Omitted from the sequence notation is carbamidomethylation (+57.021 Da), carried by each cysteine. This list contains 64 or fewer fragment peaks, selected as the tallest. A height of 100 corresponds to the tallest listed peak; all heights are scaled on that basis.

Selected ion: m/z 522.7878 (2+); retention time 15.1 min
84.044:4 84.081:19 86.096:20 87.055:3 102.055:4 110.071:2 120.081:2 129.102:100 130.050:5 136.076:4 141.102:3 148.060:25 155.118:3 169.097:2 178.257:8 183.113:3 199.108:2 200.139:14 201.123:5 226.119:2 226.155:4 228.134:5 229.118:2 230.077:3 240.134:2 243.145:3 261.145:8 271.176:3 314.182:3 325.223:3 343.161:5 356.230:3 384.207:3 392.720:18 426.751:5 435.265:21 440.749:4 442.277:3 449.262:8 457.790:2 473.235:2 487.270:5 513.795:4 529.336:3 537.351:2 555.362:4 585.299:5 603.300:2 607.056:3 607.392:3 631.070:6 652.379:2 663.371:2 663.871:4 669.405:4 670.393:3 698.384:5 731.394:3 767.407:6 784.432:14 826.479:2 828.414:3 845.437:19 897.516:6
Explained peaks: 148.060 = y1 +E, 261.145 = y2 +L, 603.300 = y5 +LND, 731.394 = y6 +K, 845.437 = y7 +N, 487.270 = y8²⁺ +K, 200.139 = b2 +AK, 314.182 = b3 +N, 442.277 = b4 +K, 555.362 = b5 +L, 669.405 = b6 +N, 784.432 = b7 +D, 392.720 = b7²⁺, 897.516 = b8 +L, 449.262 = b8²⁺, 130.050 = y1-H2O, 828.414 = y7-NH3, 183.113 = b2-NH3, 537.351 = b5-H2O, 652.379 = b6-NH3, 767.407 = b7-NH3, 384.207 = b7-NH3²⁺, 440.749 = b8-NH3²⁺, 201.123 = int DL-CO, 228.134 = int LN, 229.118 = int DL, 230.077 = int ND, 243.145 = int KN, 343.161 = int LND, 356.230 = int NKL, 84.044 = immonium E-H2O, 84.081 = immonium K-NH3, 86.096 = immonium L/I, 87.055 = immonium N, 102.055 = immonium E
Top candidate: AKNKLNDLE, probability 0.99
PTMs: none
Chemical formula: C44H77N13O16
Monoisotopic mass: 1043.5611 Da
Matched intensity: 53%
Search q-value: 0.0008
Peptide ends: one end was not made by the enzyme
Residues whose order the peaks leave open: none

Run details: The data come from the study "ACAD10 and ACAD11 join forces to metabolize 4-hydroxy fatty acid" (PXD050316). Sample origin: Homo sapiens. Sample conditions: material: cell lysate affinity pull-down; extract: anti-HA pull-down. The digestion used Glu-C. Acquired on Orbitrap Fusion Lumos with HCD.